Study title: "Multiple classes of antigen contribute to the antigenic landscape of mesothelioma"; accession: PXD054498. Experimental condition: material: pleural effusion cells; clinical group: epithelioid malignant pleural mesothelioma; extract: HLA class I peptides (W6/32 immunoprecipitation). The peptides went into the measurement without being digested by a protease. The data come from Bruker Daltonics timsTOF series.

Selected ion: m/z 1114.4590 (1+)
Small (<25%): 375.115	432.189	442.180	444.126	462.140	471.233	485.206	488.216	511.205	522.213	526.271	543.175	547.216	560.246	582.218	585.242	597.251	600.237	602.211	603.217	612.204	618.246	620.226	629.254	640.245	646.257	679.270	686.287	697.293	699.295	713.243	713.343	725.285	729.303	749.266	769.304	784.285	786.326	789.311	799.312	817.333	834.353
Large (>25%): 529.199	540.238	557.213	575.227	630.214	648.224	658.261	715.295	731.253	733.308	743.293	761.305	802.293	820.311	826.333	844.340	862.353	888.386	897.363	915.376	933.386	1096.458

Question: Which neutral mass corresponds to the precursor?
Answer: Taking the proton mass 1.00728 off the m/z and then multiplying by 1 gives 1113.452 Da.

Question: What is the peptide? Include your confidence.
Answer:
* LSDDGSWTAY (99%)

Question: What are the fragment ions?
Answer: {"375.115": "int(SDDG)", "432.189": "int(GSWT)", "540.238": "y4", "557.213": "b6-H2O", "575.227": "b6", "733.308": "a7", "743.293": "b7-H2O", "761.305": "b7", "799.312": "y7", "834.353": "a8", "844.340": "b8-H2O", "862.353": "b8", "915.376": "b9-H2O", "933.386": "b9", "1096.458": "prec-H2O"}

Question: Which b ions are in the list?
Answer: b6, b7, b8 and b9.

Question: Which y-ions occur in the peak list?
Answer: y4 and y7.

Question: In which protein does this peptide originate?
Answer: Probable E3 ubiquitin-protein ligase DTX2 (DTX2, Q86UW9), residues 115 to 124.